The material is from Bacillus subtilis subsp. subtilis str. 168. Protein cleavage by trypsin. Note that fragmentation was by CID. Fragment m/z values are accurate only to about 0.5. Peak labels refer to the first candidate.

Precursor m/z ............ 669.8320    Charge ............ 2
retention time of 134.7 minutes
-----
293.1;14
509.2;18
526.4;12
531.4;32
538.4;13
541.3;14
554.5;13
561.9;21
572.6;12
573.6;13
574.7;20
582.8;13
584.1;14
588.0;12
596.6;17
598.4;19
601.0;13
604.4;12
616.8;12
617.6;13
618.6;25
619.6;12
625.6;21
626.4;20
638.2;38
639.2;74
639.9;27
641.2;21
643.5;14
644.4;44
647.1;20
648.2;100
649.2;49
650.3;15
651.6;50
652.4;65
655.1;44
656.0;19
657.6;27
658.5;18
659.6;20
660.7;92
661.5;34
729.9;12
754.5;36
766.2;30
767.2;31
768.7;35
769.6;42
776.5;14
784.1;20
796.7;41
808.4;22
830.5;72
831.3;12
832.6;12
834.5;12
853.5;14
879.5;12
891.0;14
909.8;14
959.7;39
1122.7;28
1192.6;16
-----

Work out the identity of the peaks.
531.4 is y5+ | 644.4 is y6+ | 830.5 is y7+ | 959.7 is y8+ | 1122.7 is y9+ | 561.9 is y9++ | 509.2 is b4+ | 808.4 is b6+ | 1192.6 is b10+ | 660.7 is precursor-H2O++ | 831.3 is y7+ 13C

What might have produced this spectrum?
DTYEWLEAALK
Assignment confidence: very strong

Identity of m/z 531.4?
Ion y5+ is the peak at m/z 531.4: the last 5 residues (EAALK), charge 1+.